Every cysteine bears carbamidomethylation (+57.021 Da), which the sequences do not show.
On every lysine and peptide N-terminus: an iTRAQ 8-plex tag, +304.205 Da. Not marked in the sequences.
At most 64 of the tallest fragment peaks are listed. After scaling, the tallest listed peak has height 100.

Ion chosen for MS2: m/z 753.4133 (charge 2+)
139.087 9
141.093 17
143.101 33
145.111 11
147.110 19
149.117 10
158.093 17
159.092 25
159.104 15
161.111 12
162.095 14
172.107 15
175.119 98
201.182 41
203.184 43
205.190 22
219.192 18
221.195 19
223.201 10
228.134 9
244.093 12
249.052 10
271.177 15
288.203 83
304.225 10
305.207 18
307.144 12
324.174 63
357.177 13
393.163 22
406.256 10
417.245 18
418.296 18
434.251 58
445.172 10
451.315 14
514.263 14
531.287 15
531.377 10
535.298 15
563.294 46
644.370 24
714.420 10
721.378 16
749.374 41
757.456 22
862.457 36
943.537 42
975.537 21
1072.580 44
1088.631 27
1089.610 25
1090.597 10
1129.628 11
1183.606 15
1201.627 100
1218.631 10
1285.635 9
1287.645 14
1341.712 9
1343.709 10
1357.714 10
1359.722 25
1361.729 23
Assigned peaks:
y1-NH3	158.093
immonium W	159.092
y1	175.119
internal LN	228.134
internal NE	244.093
y2-NH3	271.177
y2	288.203
internal LNE	357.177
a1	406.256
y3	417.245
b1	434.251
y4-NH3	514.263
y4	531.287
a2	535.298
b2	563.294
y5	644.370
a3	721.378
b3	749.374
y6	757.456
b4	862.457
y7	943.537
b5	975.537
y8	1072.580
b7	1218.631
Rank 1: EEWLLNEIR (99%)
Modified residues: only the fixed ones | Theoretical neutral mass: 1504.8192 Da | Bonds covered: 8 of 8 | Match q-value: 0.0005 | Taxon: Sus scrofa | Precursor neutral mass: 1504.812 Da | Cleavage: one end was not made by the enzyme | Order taken from the database: none

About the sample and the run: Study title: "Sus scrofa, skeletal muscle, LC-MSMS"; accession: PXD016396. The analysed material came from Sus scrofa domesticus. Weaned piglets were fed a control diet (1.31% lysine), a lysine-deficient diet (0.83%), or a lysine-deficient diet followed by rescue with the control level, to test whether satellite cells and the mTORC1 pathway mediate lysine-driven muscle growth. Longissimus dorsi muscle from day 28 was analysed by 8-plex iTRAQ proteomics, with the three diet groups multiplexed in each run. Experimental condition: run type: fraction series; strain: Duroc x Landrace x Large White crossbred; material: longissimus dorsi skeletal muscle; multiplexed diets: control (1.31% lysine), lysine deficiency (0.83% lysine), lysine rescue, pooled reference; fraction: 12. Digestion: trypsin. Fragmentation: HCD; instrument: Orbitrap Fusion.